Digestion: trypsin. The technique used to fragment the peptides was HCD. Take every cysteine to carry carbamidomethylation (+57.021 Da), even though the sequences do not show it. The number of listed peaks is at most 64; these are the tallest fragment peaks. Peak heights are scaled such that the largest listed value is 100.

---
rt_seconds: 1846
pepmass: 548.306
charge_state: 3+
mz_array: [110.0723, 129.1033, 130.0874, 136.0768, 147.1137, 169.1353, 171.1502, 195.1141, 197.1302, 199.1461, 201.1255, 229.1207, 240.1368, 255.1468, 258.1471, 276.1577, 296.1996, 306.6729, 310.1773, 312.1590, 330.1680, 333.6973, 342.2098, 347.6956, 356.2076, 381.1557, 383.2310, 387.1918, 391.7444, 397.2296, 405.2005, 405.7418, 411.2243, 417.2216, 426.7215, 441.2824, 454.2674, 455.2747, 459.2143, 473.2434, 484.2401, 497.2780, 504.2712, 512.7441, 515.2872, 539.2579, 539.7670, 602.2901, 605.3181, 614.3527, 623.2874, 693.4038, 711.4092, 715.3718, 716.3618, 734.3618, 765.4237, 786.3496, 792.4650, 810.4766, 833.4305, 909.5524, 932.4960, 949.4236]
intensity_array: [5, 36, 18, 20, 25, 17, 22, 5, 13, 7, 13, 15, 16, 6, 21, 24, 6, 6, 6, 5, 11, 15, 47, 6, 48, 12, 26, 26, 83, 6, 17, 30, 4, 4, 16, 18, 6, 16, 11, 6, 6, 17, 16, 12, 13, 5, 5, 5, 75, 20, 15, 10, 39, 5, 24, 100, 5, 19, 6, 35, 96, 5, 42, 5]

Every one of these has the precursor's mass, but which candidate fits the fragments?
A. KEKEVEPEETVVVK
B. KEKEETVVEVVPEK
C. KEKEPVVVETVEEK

Candidate C, KEKEPVVVETVEEK.

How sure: secure
Peaks accounted for: y6 at 734.3618, y7 at 833.4305, y5 at 605.3181, b6^2 at 356.2076, y8 at 932.4960, b6 at 711.4092, y1-H2O at 129.1033, b7 at 810.4766, b7^2 at 405.7418, y3-H2O at 387.1918, y1 at 147.1137, y2 at 276.1577, int(VV-CO) at 171.1502, b2 at 258.1471, y1-NH3 at 130.0874, b4-H2O at 497.2780, int(PV-CO) at 169.1353, y3 at 405.2005, y4 at 504.2712, b8^2 at 455.2747, b2-H2O at 240.1368, int(VE) at 229.1207, b4 at 515.2872, int(TV) at 201.1255, int(PV) at 197.1302, int(ETVE) at 459.2143, int(VET) at 330.1680, b6-H2O at 693.4038, int(VV) at 199.1461, b5^2 at 306.6729, int(PVV) at 296.1996, b7-NH3^2 at 397.2296, b6-NH3^2 at 347.6956, b7-H2O at 792.4650, int(KEPV) at 454.2674, int(EKEP) at 484.2401, int(VET-H2O) at 312.1590, b8 at 909.5524, y7^2 at 417.2216